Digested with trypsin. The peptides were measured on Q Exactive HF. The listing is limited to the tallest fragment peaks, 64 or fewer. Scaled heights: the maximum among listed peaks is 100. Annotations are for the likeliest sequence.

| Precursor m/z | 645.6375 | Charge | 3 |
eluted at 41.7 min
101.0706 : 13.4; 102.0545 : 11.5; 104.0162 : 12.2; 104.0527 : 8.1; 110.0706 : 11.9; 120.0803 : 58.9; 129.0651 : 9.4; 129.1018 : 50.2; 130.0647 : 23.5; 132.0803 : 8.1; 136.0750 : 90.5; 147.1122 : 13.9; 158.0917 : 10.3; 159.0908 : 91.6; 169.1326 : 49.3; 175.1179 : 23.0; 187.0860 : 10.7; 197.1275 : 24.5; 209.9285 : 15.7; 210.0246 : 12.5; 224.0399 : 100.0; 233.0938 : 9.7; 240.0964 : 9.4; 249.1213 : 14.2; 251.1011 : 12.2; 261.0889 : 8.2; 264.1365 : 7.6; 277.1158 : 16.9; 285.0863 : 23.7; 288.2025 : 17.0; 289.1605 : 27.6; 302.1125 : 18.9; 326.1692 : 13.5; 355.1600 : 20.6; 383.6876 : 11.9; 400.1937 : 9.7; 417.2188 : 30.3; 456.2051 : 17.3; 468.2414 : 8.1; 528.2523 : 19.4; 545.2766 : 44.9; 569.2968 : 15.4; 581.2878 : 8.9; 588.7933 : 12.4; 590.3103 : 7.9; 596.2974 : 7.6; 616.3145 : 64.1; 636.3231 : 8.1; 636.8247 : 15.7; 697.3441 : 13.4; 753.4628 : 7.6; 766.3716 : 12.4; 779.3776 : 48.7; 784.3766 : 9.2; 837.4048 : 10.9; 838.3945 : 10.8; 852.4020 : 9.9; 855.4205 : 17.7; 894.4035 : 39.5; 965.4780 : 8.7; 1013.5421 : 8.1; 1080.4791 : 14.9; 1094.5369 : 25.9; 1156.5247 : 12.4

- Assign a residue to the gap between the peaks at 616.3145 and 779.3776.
  The residue mass of tyrosine (Y) is 163.0633, which matches the gap of 163.0631.

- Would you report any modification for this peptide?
  No, none to report.

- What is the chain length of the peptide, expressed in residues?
  Its length is 17 residues.

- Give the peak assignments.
  y1	175.1179
y3	289.1605
y4	417.2188
y5	545.2766
y6	616.3145
y7	779.3776
y8	894.4035
y9	1080.4791
b4	456.2051
b5	569.2968
b6	697.3441
b7	784.3766
b8	855.4205
b10	1156.5247
y1-NH3	158.0917
y4-NH3	400.1937
y5-NH3	528.2523
b7-H2O	766.3716
b8-H2O	837.4048
b8-NH3	838.3945
internal-WD	302.1125
internal-PEQ	355.1600
internal-PEQL	468.2414
internal-PEQLQ	596.2974
imm. Q	101.0706
imm. E	102.0545
imm. Y	136.0750
imm. W	159.0908

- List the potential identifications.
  {"TPEQLQSAWDYAQQGGR": 0.99}

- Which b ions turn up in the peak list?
  b4, b5, b6, b7, b8 and b10.

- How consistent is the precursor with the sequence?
  The calculated m/z equals 645.6379; accordingly, the error equals -0.6 ppm.

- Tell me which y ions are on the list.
  y1, y3, y4, y5, y6, y7, y8 and y9.

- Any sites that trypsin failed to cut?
  The peptide contains none.